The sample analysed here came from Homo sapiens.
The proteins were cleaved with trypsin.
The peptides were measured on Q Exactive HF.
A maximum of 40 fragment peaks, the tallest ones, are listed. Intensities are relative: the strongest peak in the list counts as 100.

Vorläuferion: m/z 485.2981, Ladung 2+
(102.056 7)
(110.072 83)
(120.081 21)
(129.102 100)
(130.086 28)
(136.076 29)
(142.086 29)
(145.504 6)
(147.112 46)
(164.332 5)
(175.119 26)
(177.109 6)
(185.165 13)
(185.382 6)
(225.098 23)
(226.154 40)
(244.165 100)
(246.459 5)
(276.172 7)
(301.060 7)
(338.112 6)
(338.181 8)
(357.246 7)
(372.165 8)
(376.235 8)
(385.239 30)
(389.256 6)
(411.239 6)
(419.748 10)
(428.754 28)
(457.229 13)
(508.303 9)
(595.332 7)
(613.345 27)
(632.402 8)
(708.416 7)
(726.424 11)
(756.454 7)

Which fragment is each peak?
y1 +K (147.11), y2 +P (244.17), y3 +I (357.25), y6(2+) +HFK (385.24), y7(2+) +S (428.75), b3 +ISH (338.18), b5 +FK (613.35), b6 +I (726.42), y1-H2O (129.10), y1-NH3 (130.09), y2-H2O (226.15), y7-H2O(2+) (419.75), b5-H2O (595.33), b6-H2O (708.42), int. SH (225.10), int. FK (276.17), int. SHF (372.17), int. FKI (389.26), Imm-H (110.07), Imm-F (120.08)

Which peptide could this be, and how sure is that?
ISHFKIPK
Reliability: near certain